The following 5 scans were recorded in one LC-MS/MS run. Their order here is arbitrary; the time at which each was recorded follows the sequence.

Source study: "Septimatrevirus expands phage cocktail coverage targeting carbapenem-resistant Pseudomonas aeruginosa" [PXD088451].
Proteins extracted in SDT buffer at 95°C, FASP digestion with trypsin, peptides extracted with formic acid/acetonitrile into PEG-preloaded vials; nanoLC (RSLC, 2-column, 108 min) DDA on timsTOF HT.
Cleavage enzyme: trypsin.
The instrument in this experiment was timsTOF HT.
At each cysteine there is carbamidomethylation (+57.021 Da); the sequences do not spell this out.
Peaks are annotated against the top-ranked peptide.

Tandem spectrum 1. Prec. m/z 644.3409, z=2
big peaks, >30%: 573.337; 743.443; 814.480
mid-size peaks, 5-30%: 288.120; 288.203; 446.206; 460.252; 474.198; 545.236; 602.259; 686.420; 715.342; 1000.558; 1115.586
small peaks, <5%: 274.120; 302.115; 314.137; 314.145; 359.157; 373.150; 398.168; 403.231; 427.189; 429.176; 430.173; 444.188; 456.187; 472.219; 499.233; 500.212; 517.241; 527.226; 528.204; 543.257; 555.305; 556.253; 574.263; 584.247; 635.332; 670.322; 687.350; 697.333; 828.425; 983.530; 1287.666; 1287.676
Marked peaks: [(288.203, "y2+"), (403.231, "y3+"), (460.252, "y4+"), (573.337, "y5+"), (686.420, "y6+"), (743.443, "y7+"), (814.480, "y8+"), (1000.558, "y9+"), (1115.586, "y10+"), (288.120, "b3+"), (474.198, "b4+"), (545.236, "b5+"), (602.259, "b6+"), (715.342, "b7+"), (828.425, "b8+"), (983.530, "y9-NH3+"), (456.187, "b4-H2O+"), (527.226, "b5-H2O+"), (584.247, "b6-H2O+"), (697.333, "b7-H2O+"), (446.206, "a4+"), (517.241, "a5+"), (574.263, "a6+"), (687.350, "a7+"), (635.332, "p-H2O++"), (1287.666, "p+"), (274.120, "DW-CO internal"), (302.115, "DW internal"), (373.150, "ADW internal"), (430.173, "DWAG internal"), (444.188, "ADWA internal")]
Peptide call: TADWAGIIGDIR [0.99]
Eluted at 80.8 min

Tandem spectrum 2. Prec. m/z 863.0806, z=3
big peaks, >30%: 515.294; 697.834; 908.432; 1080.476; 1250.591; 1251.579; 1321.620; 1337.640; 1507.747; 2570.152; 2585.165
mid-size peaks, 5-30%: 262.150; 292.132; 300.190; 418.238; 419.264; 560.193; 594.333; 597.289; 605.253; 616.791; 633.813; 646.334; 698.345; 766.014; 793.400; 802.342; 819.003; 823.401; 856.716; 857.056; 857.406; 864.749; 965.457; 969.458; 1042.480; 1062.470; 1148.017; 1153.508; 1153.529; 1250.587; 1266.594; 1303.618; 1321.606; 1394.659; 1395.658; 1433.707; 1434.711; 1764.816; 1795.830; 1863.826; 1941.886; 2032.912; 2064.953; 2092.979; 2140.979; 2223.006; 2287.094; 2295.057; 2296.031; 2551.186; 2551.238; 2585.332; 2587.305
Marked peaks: [(262.150, "y2+"), (418.238, "y4+"), (515.294, "y5+"), (646.334, "y6+"), (793.400, "y7+"), (908.432, "y8+"), (965.457, "y9+"), (1080.476, "y10+"), (597.289, "y11++"), (1250.587, "y12+"), (1321.620, "y13+"), (1434.711, "y14+"), (1764.816, "y17+"), (2140.979, "y20+"), (300.190, "b3+"), (594.333, "b5+"), (823.401, "b7+"), (1153.508, "b10+"), (1266.594, "b11+"), (1337.640, "b12+"), (1394.659, "b13+"), (1507.747, "b14+"), (1941.886, "b18+"), (1062.470, "y10-H2O+"), (616.791, "y12-H2O++"), (1303.618, "y13-H2O+"), (857.056, "p-H2O+++"), (857.406, "p-NH3+++"), (1395.658, "b13+ isotope")]
Peptide call: VSLFFNDSDQLAGLN(+0.98)GDFMPGVSR [0.99]
Eluted at 94.8 min

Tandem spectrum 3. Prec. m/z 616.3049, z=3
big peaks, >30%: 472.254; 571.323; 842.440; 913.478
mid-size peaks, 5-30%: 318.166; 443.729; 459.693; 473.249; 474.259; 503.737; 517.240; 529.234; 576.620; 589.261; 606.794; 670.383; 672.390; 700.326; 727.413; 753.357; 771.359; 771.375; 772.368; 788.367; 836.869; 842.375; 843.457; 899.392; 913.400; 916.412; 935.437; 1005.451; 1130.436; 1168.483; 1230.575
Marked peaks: [(472.254, "y4+"), (571.323, "y5+"), (670.383, "y6+"), (727.413, "y7+"), (842.440, "y8+"), (913.478, "y9+"), (700.326, "b6+"), (771.359, "b7+"), (1005.451, "b9+"), (589.261, "b11++"), (753.357, "b7-H2O+"), (916.412, "b8-H2O+")]
Peptide call: EKNQAEAYAN(+0.98)GVVPEAR [0.99]
Eluted at 41.5 min

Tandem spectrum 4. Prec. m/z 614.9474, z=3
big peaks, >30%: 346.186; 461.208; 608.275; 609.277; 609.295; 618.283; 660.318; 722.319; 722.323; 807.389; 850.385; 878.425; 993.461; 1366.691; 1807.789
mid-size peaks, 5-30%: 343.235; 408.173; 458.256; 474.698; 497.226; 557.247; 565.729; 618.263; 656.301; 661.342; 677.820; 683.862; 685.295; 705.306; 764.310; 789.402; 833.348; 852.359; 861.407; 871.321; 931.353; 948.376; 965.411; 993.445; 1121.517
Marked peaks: [(346.186, "y3+"), (461.208, "y4+"), (608.275, "y5+"), (722.323, "y6+"), (850.385, "y7+"), (965.411, "y8+"), (343.235, "b3+"), (458.256, "b4+"), (660.318, "b6+"), (807.389, "b7+"), (878.425, "b8+"), (993.445, "b9+"), (497.226, "b9++"), (1121.517, "b10+"), (618.283, "b11++"), (705.306, "y6-NH3+"), (833.348, "y7-NH3+"), (948.376, "y8-NH3+"), (474.698, "y8-NH3++"), (861.407, "b8-NH3+"), (609.277, "p-NH3+++")]
Peptide call: TKLDSDFADQNFN(+0.98)GNR [0.98]
Eluted at 50.1 min

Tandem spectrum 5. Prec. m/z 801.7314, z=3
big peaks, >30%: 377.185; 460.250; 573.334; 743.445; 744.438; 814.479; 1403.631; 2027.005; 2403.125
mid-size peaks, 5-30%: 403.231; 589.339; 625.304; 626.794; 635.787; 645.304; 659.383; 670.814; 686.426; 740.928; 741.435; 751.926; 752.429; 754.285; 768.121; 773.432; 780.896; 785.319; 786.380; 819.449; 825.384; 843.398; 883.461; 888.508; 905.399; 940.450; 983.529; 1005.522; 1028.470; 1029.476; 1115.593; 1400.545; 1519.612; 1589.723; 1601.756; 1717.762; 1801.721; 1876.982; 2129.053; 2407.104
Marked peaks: [(403.231, "y3+"), (460.250, "y4+"), (573.334, "y5+"), (686.426, "y6+"), (743.445, "y7+"), (814.479, "y8+"), (1115.593, "y10+"), (780.896, "y14++"), (2027.005, "y19+"), (377.185, "b3+"), (786.380, "b7+"), (843.398, "b8+"), (1029.476, "b9+"), (1403.631, "b13+"), (1589.723, "b14+"), (1717.762, "b16+"), (983.529, "y9-NH3+"), (825.384, "b8-H2O+")]
Peptide call: FQTPPSQGWSTADWAGIIGDIR [0.99]
Eluted at 94.9 min